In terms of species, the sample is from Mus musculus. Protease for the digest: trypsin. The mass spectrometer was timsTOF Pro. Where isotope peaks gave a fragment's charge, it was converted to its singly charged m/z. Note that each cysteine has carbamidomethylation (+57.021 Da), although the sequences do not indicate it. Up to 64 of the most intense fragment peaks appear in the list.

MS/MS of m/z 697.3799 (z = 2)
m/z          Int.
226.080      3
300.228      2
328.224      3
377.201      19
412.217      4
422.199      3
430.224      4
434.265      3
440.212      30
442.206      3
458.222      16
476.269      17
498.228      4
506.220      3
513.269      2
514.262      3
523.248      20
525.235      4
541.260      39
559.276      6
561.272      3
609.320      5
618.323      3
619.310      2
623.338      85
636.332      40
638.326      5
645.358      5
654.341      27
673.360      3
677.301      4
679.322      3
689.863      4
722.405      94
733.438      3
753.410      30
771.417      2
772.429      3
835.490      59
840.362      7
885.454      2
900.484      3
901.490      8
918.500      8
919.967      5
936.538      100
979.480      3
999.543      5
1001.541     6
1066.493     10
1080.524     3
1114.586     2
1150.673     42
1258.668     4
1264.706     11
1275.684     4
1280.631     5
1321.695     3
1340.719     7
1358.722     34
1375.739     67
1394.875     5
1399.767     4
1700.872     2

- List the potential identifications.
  {"ENK[+86.0368]TIVFVETK": "90%"}

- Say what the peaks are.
  y(3) (377.201), y(4) (476.269), y(5) (623.338), y(6) (722.405), y(7) (835.490), y(8) (936.538), y(9) (1150.673), y(10) (1264.706), b(3) (458.222), b(4) (559.276), b(6) (771.417), b(2)-H2O (226.080), b(3)-H2O (440.212), b(4)-H2O (541.260), b(5)-H2O (654.341), b(6)-H2O (753.410), b(7)-H2O (900.484), b(8)-H2O (999.543), a(3) (430.224)

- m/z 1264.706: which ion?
  Assignment for m/z 1264.706: y(10), i.e. the last 10 residues (NKTIVFVETK), charge 1+.

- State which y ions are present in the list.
  y3, y4, y5, y6, y7, y8, y9 and y10.

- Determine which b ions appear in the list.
  b3, b4 and b6.